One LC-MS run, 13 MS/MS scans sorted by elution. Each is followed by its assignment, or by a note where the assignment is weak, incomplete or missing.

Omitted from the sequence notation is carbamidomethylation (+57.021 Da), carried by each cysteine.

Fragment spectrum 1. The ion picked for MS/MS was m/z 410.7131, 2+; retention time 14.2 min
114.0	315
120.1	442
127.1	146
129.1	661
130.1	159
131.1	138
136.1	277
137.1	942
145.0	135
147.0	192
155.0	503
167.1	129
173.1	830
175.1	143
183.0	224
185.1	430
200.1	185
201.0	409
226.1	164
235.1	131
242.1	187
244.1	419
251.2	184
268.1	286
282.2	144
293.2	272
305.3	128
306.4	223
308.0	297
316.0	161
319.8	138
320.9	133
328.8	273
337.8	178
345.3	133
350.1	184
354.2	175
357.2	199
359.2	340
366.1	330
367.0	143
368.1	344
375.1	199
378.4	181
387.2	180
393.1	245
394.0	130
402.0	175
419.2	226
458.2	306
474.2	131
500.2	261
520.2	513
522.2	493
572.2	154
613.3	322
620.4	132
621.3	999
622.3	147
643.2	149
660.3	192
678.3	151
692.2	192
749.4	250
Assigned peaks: none made
Proposed peptides: unknown

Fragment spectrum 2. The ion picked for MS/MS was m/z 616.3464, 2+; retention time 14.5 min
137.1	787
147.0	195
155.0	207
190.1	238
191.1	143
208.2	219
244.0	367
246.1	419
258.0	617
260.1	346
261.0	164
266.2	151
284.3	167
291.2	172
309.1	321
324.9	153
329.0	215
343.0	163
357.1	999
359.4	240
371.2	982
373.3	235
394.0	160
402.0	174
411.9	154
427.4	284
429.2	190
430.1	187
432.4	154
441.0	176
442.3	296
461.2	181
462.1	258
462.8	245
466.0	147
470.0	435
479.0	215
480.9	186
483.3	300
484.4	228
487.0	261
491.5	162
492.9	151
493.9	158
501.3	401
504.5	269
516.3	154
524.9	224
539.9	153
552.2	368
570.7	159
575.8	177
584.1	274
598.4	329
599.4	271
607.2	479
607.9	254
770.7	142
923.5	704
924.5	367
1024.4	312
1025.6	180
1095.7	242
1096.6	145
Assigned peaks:
ion	m/z
y1-H2O	137.1
y8	923.5
prec-H2O^2	607.2
y8 isotope	924.5
b3	309.1
y9	1024.4
y4	483.3
y10	1095.7
b2-H2O	190.1
b2	208.2
y1	155.0
y9 isotope	1025.6
b3-H2O	291.2
y2	284.3
y2-H2O	266.2
y10 isotope	1096.6
Proposed peptides: {"K(+8)ATPTELAQEK(+8)": 0.99}
Error: -0.7 ppm
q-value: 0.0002
Taxon: Saccharomyces cerevisiae

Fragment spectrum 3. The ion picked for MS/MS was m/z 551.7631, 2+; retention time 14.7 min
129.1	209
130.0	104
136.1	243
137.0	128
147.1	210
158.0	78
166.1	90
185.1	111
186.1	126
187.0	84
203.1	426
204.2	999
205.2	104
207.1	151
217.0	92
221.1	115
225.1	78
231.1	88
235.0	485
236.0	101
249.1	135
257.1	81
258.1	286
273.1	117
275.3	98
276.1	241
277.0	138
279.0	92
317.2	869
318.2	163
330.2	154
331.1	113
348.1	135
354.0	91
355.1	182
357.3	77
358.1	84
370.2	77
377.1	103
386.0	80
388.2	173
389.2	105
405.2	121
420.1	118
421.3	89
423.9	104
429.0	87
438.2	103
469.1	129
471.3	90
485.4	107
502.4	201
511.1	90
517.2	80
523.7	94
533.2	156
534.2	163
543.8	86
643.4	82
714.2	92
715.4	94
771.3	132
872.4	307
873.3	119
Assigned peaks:
ion	m/z
a2	203.1
y9	872.4
y8	771.3
y9 isotope	873.3
y1	185.1
y7	714.2
y4	471.3
b2	231.1
y6	643.4
b6	517.2
y3	357.3
Proposed peptides: {"MVTGAGDNTAR(+10)": 0.90}
Error: +0.4 ppm
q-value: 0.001
Taxon: Saccharomyces cerevisiae

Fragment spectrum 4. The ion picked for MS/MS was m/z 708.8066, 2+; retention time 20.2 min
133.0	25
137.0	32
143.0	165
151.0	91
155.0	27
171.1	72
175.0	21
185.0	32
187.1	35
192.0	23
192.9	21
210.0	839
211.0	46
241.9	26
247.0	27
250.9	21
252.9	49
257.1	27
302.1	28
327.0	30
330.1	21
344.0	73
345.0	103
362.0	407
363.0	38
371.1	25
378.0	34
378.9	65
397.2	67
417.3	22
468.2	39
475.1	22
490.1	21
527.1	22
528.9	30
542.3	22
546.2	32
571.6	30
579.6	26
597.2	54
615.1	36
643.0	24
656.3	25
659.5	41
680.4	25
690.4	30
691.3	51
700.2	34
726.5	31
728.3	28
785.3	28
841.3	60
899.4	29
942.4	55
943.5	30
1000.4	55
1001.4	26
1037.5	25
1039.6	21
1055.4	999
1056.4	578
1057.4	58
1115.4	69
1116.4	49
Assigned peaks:
ion	m/z
a2	143.0
b2	171.1
y8	1000.4
y7	899.4
y6	785.3
b3	302.1
y1	155.0
y8 isotope	1001.4
y5	656.3
b4	417.3
y4	542.3
a5	490.1
Proposed peptides: {"AVMDTNENEEEK(+8)": 0.90}
Error: +1.5 ppm
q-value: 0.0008
Taxon: Saccharomyces cerevisiae

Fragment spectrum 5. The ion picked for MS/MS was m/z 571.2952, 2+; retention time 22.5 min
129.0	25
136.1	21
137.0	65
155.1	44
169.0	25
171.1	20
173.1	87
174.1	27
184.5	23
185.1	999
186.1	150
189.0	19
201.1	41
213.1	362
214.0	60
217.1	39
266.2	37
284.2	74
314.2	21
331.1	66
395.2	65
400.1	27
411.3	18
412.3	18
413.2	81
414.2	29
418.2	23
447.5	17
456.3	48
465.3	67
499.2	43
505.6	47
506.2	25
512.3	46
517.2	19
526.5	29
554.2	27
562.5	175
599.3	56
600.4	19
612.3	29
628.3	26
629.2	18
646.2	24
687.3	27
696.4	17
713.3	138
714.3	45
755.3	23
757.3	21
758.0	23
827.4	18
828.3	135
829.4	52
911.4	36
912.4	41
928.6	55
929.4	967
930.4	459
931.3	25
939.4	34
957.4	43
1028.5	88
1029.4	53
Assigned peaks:
ion	m/z
a2	185.1
y8	929.4
y8 isotope	930.4
b2	213.1
prec-H2O^2	562.5
y6	713.3
y7	828.3
y9	1028.5
y3	413.2
y2	284.2
y8^2	465.3
y1-H2O	137.0
y3-H2O	395.2
y5	599.3
y9 isotope	1029.4
y7 isotope	829.4
y4	512.3
y6 isotope	714.3
y1	155.1
y8-NH3	912.4
y2-H2O	266.2
y8-H2O	911.4
y3 isotope	414.2
b6-H2O	612.3
b3	314.2
y5 isotope	600.4
b4-H2O	411.3
Proposed peptides: {"LVTDNSVEEK(+8)": 0.99}
Error: +0.4 ppm
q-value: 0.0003
Taxon: Saccharomyces cerevisiae

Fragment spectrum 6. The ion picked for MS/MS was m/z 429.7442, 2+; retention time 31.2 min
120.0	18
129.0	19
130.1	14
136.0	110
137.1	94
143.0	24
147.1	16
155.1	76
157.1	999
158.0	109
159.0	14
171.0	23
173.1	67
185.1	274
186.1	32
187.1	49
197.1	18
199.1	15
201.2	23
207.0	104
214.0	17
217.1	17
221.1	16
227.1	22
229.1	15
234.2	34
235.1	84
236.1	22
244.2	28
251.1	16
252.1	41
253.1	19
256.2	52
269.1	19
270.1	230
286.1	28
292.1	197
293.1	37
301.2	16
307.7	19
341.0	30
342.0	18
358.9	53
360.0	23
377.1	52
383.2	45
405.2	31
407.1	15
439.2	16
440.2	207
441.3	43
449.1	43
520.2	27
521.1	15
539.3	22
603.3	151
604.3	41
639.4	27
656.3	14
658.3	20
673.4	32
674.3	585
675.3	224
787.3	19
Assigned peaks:
ion	m/z
a2	157.1
y5	674.3
b2	185.1
y2	270.1
y5 isotope	675.3
imm(Y)	136.0
y1	155.1
y4^2	256.2
y3	383.2
y2-H2O	252.1
Proposed peptides: {"LAYQLDK(+8)": 0.99}
Error: +0.0 ppm
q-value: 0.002
Taxon: Saccharomyces cerevisiae

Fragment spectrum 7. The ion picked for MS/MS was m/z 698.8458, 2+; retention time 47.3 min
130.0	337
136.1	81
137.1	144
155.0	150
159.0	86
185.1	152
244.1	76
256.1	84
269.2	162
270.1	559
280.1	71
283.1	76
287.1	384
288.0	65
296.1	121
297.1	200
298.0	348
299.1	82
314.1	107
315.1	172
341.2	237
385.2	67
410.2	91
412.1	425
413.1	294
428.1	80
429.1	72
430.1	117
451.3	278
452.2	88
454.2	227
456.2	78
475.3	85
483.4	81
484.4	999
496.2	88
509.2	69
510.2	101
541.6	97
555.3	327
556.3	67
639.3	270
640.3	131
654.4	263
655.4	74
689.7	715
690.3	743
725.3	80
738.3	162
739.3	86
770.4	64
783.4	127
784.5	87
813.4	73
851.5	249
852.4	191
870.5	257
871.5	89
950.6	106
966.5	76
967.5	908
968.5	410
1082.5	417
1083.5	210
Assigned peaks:
ion	m/z
y9^2	484.4
y9	967.5
prec-H2O^2	689.7
y2	270.1
b3-H2O	412.1
y10	1082.5
y9 isotope	968.5
a2	287.1
b2-NH3	298.0
y5	555.3
y6	654.4
y8	870.5
y3	341.2
y4	454.2
y10 isotope	1083.5
b2-H2O	297.1
b2	315.1
y1	155.0
y1-H2O	137.1
y7	783.4
b3	430.1
b4-NH3	510.2
y8 isotope	871.5
imm(W)	159.0
b6-H2O	725.3
y6 isotope	655.4
b4-H2O	509.2
y5 isotope	556.3
Proposed peptides: {"QWDPSEVTLADK(+8)": 0.99}
Error: +0.6 ppm
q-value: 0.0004
Taxon: Saccharomyces cerevisiae

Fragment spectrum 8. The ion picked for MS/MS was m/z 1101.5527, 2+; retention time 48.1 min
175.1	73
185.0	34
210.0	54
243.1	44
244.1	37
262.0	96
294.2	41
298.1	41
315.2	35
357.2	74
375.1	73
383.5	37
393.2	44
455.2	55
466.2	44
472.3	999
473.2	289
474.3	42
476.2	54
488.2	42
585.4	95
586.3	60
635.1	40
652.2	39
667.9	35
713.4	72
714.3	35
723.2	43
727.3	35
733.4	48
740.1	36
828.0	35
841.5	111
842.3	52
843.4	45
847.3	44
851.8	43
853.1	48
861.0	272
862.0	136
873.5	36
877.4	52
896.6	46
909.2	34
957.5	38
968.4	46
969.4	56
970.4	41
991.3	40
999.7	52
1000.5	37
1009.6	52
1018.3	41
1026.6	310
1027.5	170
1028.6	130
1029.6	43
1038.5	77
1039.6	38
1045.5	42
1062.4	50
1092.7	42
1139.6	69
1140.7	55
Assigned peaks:
ion	m/z
y4	472.3
y9	1026.6
y4 isotope	473.2
y9 isotope	1027.5
y7	841.5
y2	262.0
y5	585.4
y3-H2O	357.2
y6	713.4
y10	1139.6
y4-NH3	455.2
y10 isotope	1140.7
y9-NH3	1009.6
b8	877.4
y7 isotope	842.3
b10	1062.4
b4	393.2
b5-H2O	488.2
b10-NH3	1045.5
b9	991.3
y6 isotope	714.3
Proposed peptides: {"SSMSLENQNAIGQQQIPLSR picked at isotope +1": 0.99}
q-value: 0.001
Taxon: Saccharomyces cerevisiae

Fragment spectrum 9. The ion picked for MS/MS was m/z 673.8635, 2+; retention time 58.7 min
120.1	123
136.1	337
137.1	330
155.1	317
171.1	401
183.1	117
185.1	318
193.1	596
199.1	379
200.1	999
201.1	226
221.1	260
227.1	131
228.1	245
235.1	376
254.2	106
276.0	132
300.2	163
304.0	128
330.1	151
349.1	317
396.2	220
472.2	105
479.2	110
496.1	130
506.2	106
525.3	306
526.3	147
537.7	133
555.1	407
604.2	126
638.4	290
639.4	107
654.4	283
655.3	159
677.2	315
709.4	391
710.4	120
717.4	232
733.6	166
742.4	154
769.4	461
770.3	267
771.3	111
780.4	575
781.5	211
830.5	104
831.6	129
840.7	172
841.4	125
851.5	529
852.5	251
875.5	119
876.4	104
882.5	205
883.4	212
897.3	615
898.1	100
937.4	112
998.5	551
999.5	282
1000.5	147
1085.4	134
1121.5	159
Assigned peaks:
ion	m/z
a2	193.1
y8	780.4
y10	998.5
y9	851.5
y7	709.4
imm(Y)	136.1
y1	155.1
b3	349.1
y5	525.3
y6	638.4
y10 isotope	999.5
b2	221.1
y9 isotope	852.5
y4	396.2
y8 isotope	781.5
b4	496.1
imm(F)	120.1
y7 isotope	710.4
b4-NH3	479.2
y6 isotope	639.4
Proposed peptides: {"GYQFAAALEGALK(+8)": 0.99}
Error: +0.2 ppm
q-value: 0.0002
Taxon: Saccharomyces cerevisiae

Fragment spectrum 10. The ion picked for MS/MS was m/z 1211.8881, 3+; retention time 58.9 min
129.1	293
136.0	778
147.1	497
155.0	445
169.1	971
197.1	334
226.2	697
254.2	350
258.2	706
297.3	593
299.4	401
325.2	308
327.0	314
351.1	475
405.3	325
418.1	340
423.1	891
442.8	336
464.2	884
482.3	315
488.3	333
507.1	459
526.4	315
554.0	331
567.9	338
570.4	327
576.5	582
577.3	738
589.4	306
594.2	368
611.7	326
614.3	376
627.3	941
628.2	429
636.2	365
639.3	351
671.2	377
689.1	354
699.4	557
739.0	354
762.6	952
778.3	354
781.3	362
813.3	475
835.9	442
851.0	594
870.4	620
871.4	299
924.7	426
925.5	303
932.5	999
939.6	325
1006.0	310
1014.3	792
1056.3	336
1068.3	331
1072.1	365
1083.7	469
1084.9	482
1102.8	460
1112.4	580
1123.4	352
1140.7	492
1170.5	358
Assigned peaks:
ion	m/z
y17^2	932.5
y5	627.3
y3	423.1
b4	464.2
imm(Y)	136.0
b5	577.3
y8	870.4
y1	147.1
y21^2	1140.7
b3	351.1
y7	813.3
y5 isotope	628.2
b11	1170.5
y4	570.4
y8 isotope	871.4
y1-H2O	129.1
Proposed peptides: {"VNHLLGQYSASIAGPVYYN(deam)GNDNNNSGGEGFFEK": 0.55, "VNHLLGQYSASIAGPVYYNGN(deam)DNNNSGGEGFFEK": 0.10, "VNHLLGQYSASIAGPVYYNGNDN(deam)NNSGGEGFFEK": 0.10, "VNHLLGQYSASIAGPVYYNGNDNNN(deam)SGGEGFFEK": 0.10}
Localization is not certain.
Taxon: Saccharomyces cerevisiae

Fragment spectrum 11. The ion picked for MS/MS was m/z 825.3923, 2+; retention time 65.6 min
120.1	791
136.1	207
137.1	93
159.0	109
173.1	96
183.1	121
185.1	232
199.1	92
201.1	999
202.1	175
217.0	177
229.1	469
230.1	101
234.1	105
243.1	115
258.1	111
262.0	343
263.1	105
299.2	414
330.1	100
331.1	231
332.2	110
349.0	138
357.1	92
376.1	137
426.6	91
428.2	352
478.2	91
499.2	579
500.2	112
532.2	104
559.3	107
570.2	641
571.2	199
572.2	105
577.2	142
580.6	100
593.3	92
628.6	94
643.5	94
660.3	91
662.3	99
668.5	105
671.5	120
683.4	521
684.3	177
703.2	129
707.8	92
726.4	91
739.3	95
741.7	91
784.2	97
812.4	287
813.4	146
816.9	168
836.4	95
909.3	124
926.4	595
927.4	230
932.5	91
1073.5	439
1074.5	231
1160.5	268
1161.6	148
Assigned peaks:
ion	m/z
a2	201.1
imm(F)	120.1
y5	570.2
y8	926.4
y4	499.2
y6	683.4
b2	229.1
y9	1073.5
y2	299.2
y3	428.2
y7	812.4
y10	1160.5
y1	185.1
y9 isotope	1074.5
y8 isotope	927.4
y5 isotope	571.2
y6 isotope	684.3
y10 isotope	1161.6
y7 isotope	813.4
b5	577.2
b3	376.1
y4 isotope	500.2
b5-H2O	559.3
Proposed peptides: {"DIFNSFNELAAENR(+10)": 0.99}
Error: -1.2 ppm
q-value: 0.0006
Taxon: Saccharomyces cerevisiae

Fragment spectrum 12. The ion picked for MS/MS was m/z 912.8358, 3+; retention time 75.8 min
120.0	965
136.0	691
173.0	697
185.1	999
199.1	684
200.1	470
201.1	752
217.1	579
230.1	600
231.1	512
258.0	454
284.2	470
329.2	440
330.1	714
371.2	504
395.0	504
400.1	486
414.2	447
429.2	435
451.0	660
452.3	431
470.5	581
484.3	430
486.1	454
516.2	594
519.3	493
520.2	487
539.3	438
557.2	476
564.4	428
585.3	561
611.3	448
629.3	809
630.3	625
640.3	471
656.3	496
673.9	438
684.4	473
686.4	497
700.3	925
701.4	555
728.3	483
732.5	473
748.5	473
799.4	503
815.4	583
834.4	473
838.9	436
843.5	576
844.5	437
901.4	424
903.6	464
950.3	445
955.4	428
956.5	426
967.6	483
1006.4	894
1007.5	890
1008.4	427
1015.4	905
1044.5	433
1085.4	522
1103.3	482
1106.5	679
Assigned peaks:
ion	m/z
y1	185.1
y6	700.3
y9	1015.4
y5	629.3
a2	199.1
y6 isotope	701.4
b4	371.2
y7	799.4
b23^2	1103.3
b16^2	748.5
b7	640.3
b5	484.3
Proposed peptides: {"IISGLGVGGITVLSPMLISEVAPSEMR(+10)": 0.85}
Error: +0.5 ppm
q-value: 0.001
Taxon: Saccharomyces cerevisiae

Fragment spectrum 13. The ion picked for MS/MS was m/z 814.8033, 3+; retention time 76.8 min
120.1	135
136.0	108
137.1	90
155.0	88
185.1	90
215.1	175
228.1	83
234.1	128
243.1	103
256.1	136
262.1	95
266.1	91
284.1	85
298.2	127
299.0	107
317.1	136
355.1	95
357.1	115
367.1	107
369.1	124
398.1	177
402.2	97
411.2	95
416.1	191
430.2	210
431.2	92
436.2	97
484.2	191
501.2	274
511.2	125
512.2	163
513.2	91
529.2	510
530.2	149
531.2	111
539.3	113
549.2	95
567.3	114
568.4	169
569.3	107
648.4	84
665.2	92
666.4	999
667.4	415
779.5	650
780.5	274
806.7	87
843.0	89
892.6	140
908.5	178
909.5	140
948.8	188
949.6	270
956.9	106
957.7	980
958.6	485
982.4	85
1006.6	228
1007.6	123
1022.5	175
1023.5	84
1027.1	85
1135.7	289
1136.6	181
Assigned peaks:
ion	m/z
y6	666.4
y18^2	957.7
y7	779.5
b5	529.2
y6 isotope	667.4
y10	1135.7
a5	501.2
y7 isotope	780.5
y9	1006.6
b4	416.1
y10 isotope	1136.6
b4-H2O	398.1
b2	215.1
y10^2	568.4
b5-NH3	512.2
b5 isotope	530.2
y8	892.6
y2	256.1
b5-H2O	511.2
y3	369.1
y9 isotope	1007.6
b11-H2O^2	539.3
y3^2	185.1
y1	155.0
b10	982.4
b3-H2O	284.1
y6-H2O	648.4
Proposed peptides: {"VDSNIPPATSLVIENILPSLLTK(+8)": 0.99}
Error: +0.3 ppm
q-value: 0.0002
Taxon: Saccharomyces cerevisiae

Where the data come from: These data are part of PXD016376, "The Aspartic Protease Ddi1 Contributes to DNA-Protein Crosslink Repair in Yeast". The analysed material came from Saccharomyces cerevisiae. The study asks whether the conserved aspartic protease Ddi1 helps repair DNA-protein crosslinks in budding yeast. Chromatin from yeast lacking WSS1 and DDI1, complemented with either wild-type DDI1 or the protease-dead ddi1-D220A and treated with hydroxyurea, was compared by SILAC proteomics. The sample was digested using trypsin. MS2 spectra: HCD, acquired on Orbitrap Fusion. Fragment m/z values are accurate only to about 0.5.